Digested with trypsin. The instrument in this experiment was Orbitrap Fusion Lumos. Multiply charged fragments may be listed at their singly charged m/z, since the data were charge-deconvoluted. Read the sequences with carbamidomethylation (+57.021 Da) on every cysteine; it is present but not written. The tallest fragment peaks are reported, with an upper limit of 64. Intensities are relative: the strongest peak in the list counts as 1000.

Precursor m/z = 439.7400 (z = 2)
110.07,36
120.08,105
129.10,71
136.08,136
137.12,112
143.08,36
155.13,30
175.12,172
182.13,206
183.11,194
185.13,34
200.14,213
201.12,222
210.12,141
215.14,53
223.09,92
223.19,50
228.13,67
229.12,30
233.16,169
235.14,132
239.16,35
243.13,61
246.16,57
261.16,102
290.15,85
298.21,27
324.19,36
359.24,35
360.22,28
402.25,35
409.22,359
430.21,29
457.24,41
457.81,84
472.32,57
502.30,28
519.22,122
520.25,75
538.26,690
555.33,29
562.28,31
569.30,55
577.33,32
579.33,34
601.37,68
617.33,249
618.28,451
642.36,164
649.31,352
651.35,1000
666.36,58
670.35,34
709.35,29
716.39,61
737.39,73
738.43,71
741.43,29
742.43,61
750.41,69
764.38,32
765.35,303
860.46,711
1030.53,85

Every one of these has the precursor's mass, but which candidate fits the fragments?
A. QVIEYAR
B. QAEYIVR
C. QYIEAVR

Final answer: A, QVIEYAR.

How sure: confident, 99%
Ions assigned: 136.08 [immonium Y], 175.12 [y1], 200.14 [a2], 210.12 [b2-H2O], 228.13 [b2], 246.16 [y2], 324.19 [b3-NH3], 409.22 [y3], 520.25 [y4-H2O], 538.26 [y4], 651.35 [y5], 750.41 [y6]